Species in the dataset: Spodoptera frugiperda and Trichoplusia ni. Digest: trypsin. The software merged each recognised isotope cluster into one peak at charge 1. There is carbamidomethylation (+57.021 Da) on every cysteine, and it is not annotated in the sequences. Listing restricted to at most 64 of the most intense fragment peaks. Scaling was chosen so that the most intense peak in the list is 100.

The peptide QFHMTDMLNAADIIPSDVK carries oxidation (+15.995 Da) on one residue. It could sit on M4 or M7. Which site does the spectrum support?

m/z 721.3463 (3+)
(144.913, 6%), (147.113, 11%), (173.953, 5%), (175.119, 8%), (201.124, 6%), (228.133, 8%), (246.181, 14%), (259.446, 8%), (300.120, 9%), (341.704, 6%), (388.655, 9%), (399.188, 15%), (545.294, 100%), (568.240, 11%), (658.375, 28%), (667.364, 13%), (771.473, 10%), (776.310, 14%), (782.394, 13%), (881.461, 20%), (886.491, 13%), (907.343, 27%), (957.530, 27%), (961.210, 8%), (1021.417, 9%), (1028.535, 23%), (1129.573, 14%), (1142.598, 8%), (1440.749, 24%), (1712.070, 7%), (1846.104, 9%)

The modification is located at M4, i.e. QFHM[Oxidation]TDMLNAADIIPSDVK. The site that agrees with b6^2 at 388.655 and b6 at 776.310 is M4 and not M7.

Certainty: good
Interpreted peaks: {"147.113": "y1", "228.133": "internal LN", "246.181": "y2", "300.120": "internal PSD", "388.655": "b6^2", "399.188": "internal PSDV", "545.294": "y5", "658.375": "y6", "771.473": "y7", "776.310": "b6", "886.491": "y8", "907.343": "b7", "957.530": "y9", "1142.598": "y11"}